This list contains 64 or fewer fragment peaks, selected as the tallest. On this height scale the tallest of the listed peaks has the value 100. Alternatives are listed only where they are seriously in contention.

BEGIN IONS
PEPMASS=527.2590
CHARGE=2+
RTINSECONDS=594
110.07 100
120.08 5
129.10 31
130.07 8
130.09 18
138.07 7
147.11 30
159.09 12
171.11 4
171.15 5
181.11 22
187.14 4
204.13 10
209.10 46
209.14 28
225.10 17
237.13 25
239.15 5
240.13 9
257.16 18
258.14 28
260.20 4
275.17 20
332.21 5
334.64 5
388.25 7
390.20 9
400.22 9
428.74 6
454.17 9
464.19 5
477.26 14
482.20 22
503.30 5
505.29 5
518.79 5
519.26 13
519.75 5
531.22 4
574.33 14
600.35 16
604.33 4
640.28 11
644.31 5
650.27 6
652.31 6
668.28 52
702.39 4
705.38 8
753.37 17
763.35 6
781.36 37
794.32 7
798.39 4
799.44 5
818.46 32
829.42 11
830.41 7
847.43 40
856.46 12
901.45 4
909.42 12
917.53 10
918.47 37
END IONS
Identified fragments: 147.11 y1, 260.20 y2, 503.30 y4, 600.35 y5, 829.42 y7, 225.10 b2, 454.17 b4, 794.32 b7, 129.10 y1-H2O, 130.09 y1-NH3, 464.19 internal-HNDP, 110.07 imm H, 159.09 imm W
Proposed sequence: SHNDPGWIK
Assignment confidence: 0.70
Runners-up: SHNDPGWLK - 0.25
I/L variants: identical fragment masses.
Precursor neutral mass: 1052.503 Da

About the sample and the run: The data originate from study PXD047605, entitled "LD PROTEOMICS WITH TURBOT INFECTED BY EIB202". The sample derives from Scophthalmus maximus. Sample details: material: liver lipid droplets; time: 48 hours post-injection; treatment: PBS injection (control). Protein digestion was performed with trypsin. Mass spectrometer: Q Exactive HF. Fragmentation method: HCD.